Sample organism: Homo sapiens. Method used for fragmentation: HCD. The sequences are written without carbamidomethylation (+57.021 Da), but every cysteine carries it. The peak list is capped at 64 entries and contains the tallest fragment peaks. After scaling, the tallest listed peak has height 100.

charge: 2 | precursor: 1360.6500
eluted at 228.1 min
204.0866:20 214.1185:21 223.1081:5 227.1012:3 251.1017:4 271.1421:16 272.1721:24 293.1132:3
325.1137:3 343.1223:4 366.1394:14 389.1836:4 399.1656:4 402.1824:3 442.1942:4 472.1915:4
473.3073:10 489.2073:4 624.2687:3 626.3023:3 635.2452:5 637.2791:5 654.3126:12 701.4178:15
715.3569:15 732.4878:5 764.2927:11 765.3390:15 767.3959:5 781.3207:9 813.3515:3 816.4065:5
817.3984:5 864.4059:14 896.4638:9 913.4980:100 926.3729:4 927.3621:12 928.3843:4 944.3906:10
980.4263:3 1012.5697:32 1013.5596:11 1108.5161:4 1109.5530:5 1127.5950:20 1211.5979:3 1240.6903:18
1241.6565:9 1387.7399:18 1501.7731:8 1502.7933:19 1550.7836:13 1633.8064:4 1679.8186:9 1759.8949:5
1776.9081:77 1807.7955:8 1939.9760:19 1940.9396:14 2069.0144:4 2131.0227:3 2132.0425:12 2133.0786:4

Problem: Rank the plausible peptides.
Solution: NVGMSYEYPEYFLDVPDLDNVIK 0.99

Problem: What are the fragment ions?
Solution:
913.50 y8
1776.91 y15
1012.57 y9
214.12 b2
1127.60 y10
1939.98 y16
1387.74 y12
1240.69 y11
271.14 b3
701.42 y6
654.31 PDLDNV internal
927.36 b8-17
764.29 b7-17
944.39 b8
473.31 y4
781.32 b7
896.46 y8-17
1807.80 b15
767.40 y13-17^2
635.25 b6-17
1759.89 y15-17
223.11 SY-28 internal
2069.01 y17
489.21 b5
926.37 b8-18
472.19 b5-17
251.10 SY internal
402.18 b4
293.11 YE internal
227.10 PE internal

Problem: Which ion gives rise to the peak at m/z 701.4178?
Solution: Assignment for m/z 701.4178: y6, i.e. the last 6 residues (LDNVIK), charge 1+.